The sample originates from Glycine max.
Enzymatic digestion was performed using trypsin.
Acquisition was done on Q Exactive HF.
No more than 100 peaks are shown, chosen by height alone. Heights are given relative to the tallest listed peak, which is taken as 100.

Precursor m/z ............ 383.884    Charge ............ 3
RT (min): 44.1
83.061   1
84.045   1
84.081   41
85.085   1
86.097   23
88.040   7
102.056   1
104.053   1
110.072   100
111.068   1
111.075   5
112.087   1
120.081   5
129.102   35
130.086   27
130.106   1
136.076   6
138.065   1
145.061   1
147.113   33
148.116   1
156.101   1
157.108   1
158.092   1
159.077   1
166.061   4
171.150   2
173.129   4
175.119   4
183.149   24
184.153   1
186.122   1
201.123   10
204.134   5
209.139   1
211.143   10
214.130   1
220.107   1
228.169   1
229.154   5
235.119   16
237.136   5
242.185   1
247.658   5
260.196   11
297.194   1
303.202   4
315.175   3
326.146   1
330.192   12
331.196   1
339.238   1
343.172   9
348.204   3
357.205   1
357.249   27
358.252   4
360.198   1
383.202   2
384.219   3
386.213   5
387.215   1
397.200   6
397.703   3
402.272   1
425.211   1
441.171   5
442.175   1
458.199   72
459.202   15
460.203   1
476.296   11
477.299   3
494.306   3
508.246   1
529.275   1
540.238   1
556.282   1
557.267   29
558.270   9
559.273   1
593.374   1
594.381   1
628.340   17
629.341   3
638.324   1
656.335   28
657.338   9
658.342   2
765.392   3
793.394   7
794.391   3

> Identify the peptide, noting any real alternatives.
RGEDVVHPLK
ID confidence: near certain, 99%

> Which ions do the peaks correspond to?
| m/z | ion |
|---|---|
| 147.113 | y1 |
| 260.196 | y2 |
| 357.249 | y3 |
| 494.306 | y4 |
| 247.658 | y4^2 |
| 593.374 | y5 |
| 297.194 | y5^2 |
| 214.130 | b2 |
| 343.172 | b3 |
| 458.199 | b4 |
| 557.267 | b5 |
| 656.335 | b6 |
| 793.394 | b7 |
| 397.200 | b7^2 |
| 129.102 | y1-H2O |
| 130.086 | y1-NH3 |
| 242.185 | y2-H2O |
| 339.238 | y3-H2O |
| 476.296 | y4-H2O |
| 326.146 | b3-NH3 |
| 441.171 | b4-NH3 |
| 540.238 | b5-NH3 |
| 638.324 | b6-H2O |
| 315.175 | a3 |
| 529.275 | a5 |
| 628.340 | a6 |
| 183.149 | int(PL-CO) |
| 209.139 | int(VH-CO) |
| 211.143 | int(PL) |
| 235.119 | int(HP) |
| 237.136 | int(VH) |
| 348.204 | int(HPL) |
| 84.045 | immonium E-H2O |
| 84.081 | immonium K-NH3 |
| 86.097 | immonium L/I |
| 88.040 | immonium D |
| 102.056 | immonium E |
| 110.072 | immonium H |
| 112.087 | immonium R-NH3 |
| 85.085 | immonium K-NH3+i |
| 111.075 | immonium H+i |
| 130.106 | y1-H2O+i |
| 148.116 | y1+i |
| 184.153 | int(PL-CO)+i |
| 358.252 | y3+i |
| 397.703 | b7^2+i |
| 442.175 | b4-NH3+i |
| 459.202 | b4+i |
| 460.203 | b4+2i |
| 477.299 | y4-H2O+i |
| 558.270 | b5+i |
| 559.273 | b5+2i |
| 629.341 | a6+i |
| 657.338 | b6+i |
| 658.342 | b6+2i |
| 794.391 | b7+i |